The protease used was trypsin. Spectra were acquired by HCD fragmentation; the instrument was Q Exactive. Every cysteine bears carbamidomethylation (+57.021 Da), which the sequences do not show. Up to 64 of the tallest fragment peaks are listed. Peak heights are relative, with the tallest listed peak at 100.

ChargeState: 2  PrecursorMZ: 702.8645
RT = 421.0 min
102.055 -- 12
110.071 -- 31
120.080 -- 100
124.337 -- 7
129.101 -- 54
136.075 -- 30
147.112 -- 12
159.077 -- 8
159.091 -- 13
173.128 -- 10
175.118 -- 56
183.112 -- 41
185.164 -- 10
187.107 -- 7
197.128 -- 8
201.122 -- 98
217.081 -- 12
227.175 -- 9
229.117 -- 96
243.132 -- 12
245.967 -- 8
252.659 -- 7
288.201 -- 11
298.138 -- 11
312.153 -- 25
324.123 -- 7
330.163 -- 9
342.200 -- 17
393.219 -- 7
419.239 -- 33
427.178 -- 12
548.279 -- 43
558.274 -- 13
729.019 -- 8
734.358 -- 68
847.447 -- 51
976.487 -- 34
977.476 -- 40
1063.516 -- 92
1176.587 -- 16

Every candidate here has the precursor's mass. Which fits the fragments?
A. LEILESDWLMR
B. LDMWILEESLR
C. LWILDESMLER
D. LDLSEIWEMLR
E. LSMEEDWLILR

(D)

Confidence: firm, 99%
Peak assignments: {"175.118": "y1", "288.201": "y2", "419.239": "y3", "548.279": "y4", "734.358": "y5", "847.447": "y6", "976.487": "y7", "1063.516": "y8", "1176.587": "y9", "229.117": "b2", "342.200": "b3", "558.274": "b5", "201.122": "a2", "217.081": "int. SE", "243.132": "int. EI", "312.153": "int. LSE-H2O", "330.163": "int. LSE", "102.055": "imm E", "159.091": "imm W"}